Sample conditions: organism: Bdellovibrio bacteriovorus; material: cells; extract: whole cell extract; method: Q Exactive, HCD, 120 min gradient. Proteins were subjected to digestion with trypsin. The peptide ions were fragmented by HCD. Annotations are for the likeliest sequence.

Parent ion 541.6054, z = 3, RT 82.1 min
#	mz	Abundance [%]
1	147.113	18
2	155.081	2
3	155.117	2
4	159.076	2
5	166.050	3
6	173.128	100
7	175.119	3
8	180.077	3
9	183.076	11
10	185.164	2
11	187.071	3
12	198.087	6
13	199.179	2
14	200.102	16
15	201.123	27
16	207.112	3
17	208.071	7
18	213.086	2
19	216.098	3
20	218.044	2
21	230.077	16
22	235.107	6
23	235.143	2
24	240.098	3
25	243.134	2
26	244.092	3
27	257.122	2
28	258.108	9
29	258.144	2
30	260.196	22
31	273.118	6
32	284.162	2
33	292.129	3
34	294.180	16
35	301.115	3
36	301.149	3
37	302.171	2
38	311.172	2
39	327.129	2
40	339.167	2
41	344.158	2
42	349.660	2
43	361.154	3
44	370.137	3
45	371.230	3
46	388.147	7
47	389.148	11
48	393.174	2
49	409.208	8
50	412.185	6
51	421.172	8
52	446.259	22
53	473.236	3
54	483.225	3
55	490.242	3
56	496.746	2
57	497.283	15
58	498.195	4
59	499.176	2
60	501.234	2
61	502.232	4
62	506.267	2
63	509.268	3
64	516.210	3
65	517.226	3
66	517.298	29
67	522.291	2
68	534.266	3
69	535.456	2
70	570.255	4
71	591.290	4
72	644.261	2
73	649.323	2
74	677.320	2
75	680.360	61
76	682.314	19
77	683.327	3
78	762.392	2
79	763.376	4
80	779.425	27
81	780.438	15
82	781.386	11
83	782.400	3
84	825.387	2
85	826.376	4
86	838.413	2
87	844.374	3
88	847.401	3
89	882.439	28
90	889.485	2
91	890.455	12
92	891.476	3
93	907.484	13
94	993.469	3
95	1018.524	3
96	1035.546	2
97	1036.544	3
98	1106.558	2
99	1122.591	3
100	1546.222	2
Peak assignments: 147.113 (y1), 260.196 (y2), 446.259 (y4), 517.298 (y5), 680.360 (y6), 779.425 (y7), 907.484 (y8), 1035.546 (y9), 1122.591 (y10), 683.327 (y13²⁺), 201.123 (b2), 258.144 (b3), 501.234 (b6), 844.374 (b9), 371.230 (y3-H2O), 762.392 (y7-NH3), 889.485 (y8-H2O), 890.455 (y8-NH3), 1018.524 (y9-NH3), 509.268 (y9-H2O²⁺), 412.185 (b5-H2O), 483.225 (b6-H2O), 570.255 (b7-H2O), 826.376 (b9-H2O), 173.128 (a2), 473.236 (a6), 159.076 (int AS), 187.071 (int DA), 198.087 (int SQ-H2O), 207.112 (int YA-CO), 216.098 (int SQ), 230.077 (int GGD), 235.107 (int YA), 240.098 (int AGE-H2O), 243.134 (int EL), 244.092 (int GDA), 257.122 (int QQ), 258.108 (int AGE), 292.129 (int YAG), 301.115 (int GGDA), 344.158 (int SQQ), 421.172 (int YAGE), 1036.544 (y9 13C)
Sequence: SIGGDASQQVYAGELK
Reliability: 0.99
Formula: C69H111N19O26
Mass error: -0.2 ppm
Explained intensity: 62%
Bond coverage: 11 of 15
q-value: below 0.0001
Protein's organism: Bdellovibrio bacteriovorus
Order not shown by the fragments: S1-I2, G4-A6, G13-E14
Probably mixed in: AQTVC[Carbamidomethyl]LDFK, charge 2, m/z 541.27; its peaks: 200.102 (b2), 294.180 (y2), 301.149 (b3), 409.208 (y3), 522.291 (y4), 781.386 (y6), 882.439 (y7)